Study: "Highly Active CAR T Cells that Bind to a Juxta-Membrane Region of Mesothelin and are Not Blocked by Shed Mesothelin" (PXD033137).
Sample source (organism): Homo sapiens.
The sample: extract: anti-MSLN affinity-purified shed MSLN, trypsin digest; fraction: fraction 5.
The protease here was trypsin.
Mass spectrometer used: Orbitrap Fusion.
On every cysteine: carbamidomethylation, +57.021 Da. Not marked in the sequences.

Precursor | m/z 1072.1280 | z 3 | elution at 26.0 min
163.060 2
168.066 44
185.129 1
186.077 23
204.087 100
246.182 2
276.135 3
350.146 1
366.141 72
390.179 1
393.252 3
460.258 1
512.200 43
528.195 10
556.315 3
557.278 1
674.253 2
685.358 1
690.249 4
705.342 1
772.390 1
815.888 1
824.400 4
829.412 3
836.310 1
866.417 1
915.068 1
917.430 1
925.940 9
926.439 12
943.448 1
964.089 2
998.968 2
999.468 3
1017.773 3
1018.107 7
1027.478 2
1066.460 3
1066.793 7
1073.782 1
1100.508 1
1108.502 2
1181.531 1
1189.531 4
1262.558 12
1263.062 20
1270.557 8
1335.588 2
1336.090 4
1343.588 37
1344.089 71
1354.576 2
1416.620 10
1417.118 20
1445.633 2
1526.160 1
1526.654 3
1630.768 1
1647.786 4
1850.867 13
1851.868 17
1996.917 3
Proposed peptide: LAFQNMN(HexNAc3Hex5Fuc1)GSEYFVK with an M+1 precursor, very likely, 90%
Intensity explained: 64%
Protein's organism: Homo sapiens
Measured neutral mass: 3213.362 Da (M+1 peak)
Order not fixed by the main ion series: L1-A2, F3-Q4, N5-M6, V13-K14
Fragment annotation: 168.066 is HexNAc-2H2O oxonium | 185.129 is b(2)+ | 186.077 is HexNAc-H2O oxonium | 204.087 is HexNAc oxonium | 246.182 is y(2)+ | 276.135 is internal FQ | 366.141 is HexHexNAc oxonium | 390.179 is internal FQN | 393.252 is y(3)+ | 460.258 is b(4)+ | 512.200 is HexHexNAcFuc oxonium | 528.195 is Hex2HexNAc oxonium | 556.315 is y(4)+ | 557.278 is b(5)-NH3+ | 685.358 is y(5)+ | 705.342 is b(6)+ | 772.390 is y(6)+ | 824.400 is Y0++ | 829.412 is y(7)+ | 925.940 is Y1++ | 926.439 is Y1++ iso1 | 943.448 is y(8)+ | 998.968 is Y1+Fuc++ | 999.468 is Y1+Fuc++ iso1 | 1027.478 is Y2++ | 1100.508 is Y2+Fuc++ | 1108.502 is Y3++ | 1189.531 is Y4++ | 1270.557 is Y5++ | 1647.786 is Y0+ | 1850.867 is Y1+ | 1851.868 is Y1+ iso1 | 1996.917 is Y1+Fuc+